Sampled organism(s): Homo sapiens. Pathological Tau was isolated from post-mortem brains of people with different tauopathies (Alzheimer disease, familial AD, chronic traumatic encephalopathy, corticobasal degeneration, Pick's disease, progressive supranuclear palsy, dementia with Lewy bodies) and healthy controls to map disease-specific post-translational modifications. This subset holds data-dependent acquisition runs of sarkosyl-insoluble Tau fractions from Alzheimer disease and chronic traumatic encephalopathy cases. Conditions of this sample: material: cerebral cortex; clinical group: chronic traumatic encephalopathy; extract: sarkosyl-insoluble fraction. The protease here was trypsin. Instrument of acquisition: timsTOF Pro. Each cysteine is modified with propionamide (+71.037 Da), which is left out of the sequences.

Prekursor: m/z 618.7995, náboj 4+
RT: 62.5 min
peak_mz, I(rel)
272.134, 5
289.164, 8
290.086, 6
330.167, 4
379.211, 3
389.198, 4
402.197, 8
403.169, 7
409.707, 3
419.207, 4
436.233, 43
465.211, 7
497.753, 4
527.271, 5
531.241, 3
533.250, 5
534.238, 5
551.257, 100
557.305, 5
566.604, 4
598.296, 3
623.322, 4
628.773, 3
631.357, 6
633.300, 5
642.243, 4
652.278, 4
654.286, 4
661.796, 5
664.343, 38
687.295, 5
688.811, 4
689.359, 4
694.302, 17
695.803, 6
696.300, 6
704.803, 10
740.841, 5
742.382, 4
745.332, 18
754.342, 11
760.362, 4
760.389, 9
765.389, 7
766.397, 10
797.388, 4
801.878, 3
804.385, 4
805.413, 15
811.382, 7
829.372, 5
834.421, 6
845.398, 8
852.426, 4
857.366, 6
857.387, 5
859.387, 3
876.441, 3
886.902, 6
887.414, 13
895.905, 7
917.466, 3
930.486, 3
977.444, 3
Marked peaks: 272.134 -> y3-NH3; 289.164 -> y3; 330.167 -> TID internal; 402.197 -> b4; 419.207 -> y4-NH3; 436.233 -> y4; 465.211 -> PEHT internal; 531.241 -> b5; 533.250 -> y5-H2O; 534.238 -> y5-NH3; 551.257 -> y5; 652.278 -> b11-H2O 2+; 664.343 -> y6; 694.302 -> b6; 695.803 -> b12-H2O 2+; 696.300 -> b12-NH3 2+; 704.803 -> b12 2+; 745.332 -> b13-H2O 2+; 754.342 -> b13 2+; 765.389 -> y7; 801.878 -> b14-H2O 2+; 829.372 -> a7; 834.421 -> y8-H2O; 845.398 -> b15-H2O 2+; 852.426 -> y8; 857.366 -> b7; 895.905 -> b16-H2O 2+
Rank 1: SKADEYYPEHTSVLSTIDFGGR - 99%
Modified residues: none
Error: +3.4 ppm
Explained intensity: 65%
Backbone bonds with an ion: 12 of 21
Source protein: Rho GTPase-activating protein 5 (ARHGAP5, Q13017)
Protein positions: 44-65
Taxon: Homo sapiens